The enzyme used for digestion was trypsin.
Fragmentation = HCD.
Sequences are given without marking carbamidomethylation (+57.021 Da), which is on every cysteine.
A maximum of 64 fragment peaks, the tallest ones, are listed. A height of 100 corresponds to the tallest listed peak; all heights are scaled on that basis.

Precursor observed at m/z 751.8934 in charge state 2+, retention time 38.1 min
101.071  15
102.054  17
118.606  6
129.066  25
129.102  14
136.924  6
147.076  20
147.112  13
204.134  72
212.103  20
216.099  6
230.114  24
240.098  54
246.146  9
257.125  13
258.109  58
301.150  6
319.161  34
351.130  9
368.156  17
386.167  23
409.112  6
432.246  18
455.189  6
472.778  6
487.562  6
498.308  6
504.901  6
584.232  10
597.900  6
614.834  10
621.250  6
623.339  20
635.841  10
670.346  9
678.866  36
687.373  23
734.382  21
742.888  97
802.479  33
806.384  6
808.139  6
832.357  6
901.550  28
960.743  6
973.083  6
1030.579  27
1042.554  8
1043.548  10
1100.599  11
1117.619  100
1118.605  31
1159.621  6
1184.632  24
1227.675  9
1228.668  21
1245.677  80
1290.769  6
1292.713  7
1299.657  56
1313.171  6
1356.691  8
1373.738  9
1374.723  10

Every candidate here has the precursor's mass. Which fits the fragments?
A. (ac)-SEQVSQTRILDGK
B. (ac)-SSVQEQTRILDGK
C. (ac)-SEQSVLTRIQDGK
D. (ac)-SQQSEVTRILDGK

(ac)-SQQSEVTRILDGK, labeled D. The b and y ions that match come to 10 for A, 10 for B, 8 for C and 17 for D.

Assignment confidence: 0.99
Fragment annotation: 101.071: Q immonium | 102.054: a1 | 129.102: y1-H2O | 147.112: y1 | 204.134: y2 | 216.099: int QS | 230.114: a2 | 240.098: b2-H2O | 257.125: int QQ | 258.109: b2 | 301.150: y3-H2O | 319.161: y3 | 368.156: b3-H2O | 386.167: b3 | 432.246: y4 | 455.189: b4-H2O | 584.232: b5-H2O | 614.834: y11-NH3^2 | 623.339: y11^2 | 678.866: y12-NH3^2 | 687.373: y12^2 | 742.888: p-H2O^2 | 802.479: y7 | 901.550: y8 | 1030.579: y9 | 1100.599: y10-NH3 | 1117.619: y10 | 1184.632: b10 | 1227.675: y11-H2O | 1228.668: y11-NH3 | 1245.677: y11 | 1299.657: b11 | 1356.691: b12 | 1373.738: y12